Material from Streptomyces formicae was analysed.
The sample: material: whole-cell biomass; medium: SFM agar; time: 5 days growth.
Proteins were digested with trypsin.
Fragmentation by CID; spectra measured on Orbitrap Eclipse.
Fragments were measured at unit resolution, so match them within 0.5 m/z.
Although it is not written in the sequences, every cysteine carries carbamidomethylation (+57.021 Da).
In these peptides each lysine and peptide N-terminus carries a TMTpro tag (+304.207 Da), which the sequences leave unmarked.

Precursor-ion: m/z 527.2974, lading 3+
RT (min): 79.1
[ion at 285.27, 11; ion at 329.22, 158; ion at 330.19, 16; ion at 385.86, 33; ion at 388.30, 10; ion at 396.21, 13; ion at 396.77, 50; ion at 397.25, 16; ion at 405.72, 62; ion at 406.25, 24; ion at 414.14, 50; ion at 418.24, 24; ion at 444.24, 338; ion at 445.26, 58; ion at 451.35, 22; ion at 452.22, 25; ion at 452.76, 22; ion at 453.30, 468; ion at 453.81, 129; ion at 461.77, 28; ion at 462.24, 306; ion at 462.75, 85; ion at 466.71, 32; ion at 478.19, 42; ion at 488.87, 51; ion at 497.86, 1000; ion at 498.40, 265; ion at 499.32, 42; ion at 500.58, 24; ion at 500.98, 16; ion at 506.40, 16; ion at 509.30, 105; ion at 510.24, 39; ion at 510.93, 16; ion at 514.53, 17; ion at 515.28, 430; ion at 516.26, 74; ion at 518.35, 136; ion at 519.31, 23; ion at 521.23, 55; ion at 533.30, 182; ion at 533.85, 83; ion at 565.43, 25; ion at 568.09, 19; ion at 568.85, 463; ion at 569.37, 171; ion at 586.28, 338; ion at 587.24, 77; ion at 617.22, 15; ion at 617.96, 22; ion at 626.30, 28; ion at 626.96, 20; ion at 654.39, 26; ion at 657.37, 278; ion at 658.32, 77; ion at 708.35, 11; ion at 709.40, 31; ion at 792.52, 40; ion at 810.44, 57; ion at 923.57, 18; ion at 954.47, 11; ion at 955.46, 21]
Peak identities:
329.22  y(3)
444.24  y(4)
515.28  y(5)
586.28  y(6)
657.37  y(7)
385.86  y(8)(2+)
709.40  b(4)
810.44  b(5)
923.57  b(6)
462.24  b(6)(2+)
497.86  b(7)(2+)
533.30  b(8)(2+)
568.85  b(9)(2+)
792.52  b(5)-18
453.30  b(6)-18(2+)
445.26  y(4) 13C
516.26  y(5) 13C
587.24  y(6) 13C
658.32  y(7) 13C
Rank 1: SGFLTLAAADPGR [99%]
PTMs: only the fixed ones | Molecular formula: C64[13C]7H115N17[15N]2O21 | Calculated mass: 1578.8690 Da | Mass error: +0.8 ppm | Bonds covered: 7 of 12 | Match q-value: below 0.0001 | Protein match: Thymidylate kinase (tmk, A0A291QD58) | Neutral mass: 1578.870 Da | Order taken from the database: S1-L4, P11-R13